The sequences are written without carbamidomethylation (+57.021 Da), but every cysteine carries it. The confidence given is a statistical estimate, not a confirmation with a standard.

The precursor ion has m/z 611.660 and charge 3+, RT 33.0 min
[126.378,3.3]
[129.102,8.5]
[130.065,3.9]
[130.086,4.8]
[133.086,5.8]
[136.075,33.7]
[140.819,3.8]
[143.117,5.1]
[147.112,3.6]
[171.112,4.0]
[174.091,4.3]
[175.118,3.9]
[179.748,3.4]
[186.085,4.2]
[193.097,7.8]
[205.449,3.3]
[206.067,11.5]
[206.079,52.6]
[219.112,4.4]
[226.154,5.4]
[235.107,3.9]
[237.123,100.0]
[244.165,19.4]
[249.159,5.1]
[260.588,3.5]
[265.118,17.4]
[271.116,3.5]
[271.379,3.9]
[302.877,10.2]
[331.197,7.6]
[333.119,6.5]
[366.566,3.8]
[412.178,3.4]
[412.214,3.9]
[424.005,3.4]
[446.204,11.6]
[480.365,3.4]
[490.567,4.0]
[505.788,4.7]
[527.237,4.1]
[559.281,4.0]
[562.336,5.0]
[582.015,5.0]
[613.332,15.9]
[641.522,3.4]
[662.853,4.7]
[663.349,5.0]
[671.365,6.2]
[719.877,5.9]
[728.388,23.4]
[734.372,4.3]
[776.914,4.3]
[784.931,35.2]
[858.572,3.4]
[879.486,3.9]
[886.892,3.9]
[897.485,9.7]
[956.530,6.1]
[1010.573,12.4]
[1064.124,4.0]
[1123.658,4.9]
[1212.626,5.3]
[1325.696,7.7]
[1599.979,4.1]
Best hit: TYLNW(diox)LLQRPGQSPK
Confidence: 0.90
Modified residues: dioxidation on W5 | Elemental formula: C83H129N23O24 | Intensity explained: 61% | Backbone bonds with an ion: 10 of 14 | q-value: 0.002 | Order taken from the database: T1-Y2, Q8-R9, P10-Q12
Ion assignments:
* 129.10 = y1-H2O
* 130.09 = y1-NH3
* 136.08 = immonium Y
* 147.11 = y1
* 186.09 = internal GQ
* 226.15 = y2-H2O
* 237.12 = a2
* 244.17 = y2
* 265.12 = b2
* 331.20 = y3
* 333.12 = internal NW(diox)
* 446.20 = internal LNW(diox)
* 505.79 = y9 2+
* 562.34 = y10 2+
* 613.33 = y6
* 662.85 = y11-NH3 2+
* 663.35 = y11-NH3 2+ isotope
* 671.37 = y11 2+
* 719.88 = y12-NH3 2+
* 728.39 = y12 2+
* 784.93 = y13 2+
* 879.49 = y8-H2O
* 897.49 = y8
* 1010.57 = y9
* 1123.66 = y10

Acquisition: Species of origin: Mus musculus. Experimental condition: treatment: IgG control pull-down. The peptides come from proteins digested with trypsin. The spectra come from Q Exactive, and fragmentation was by HCD.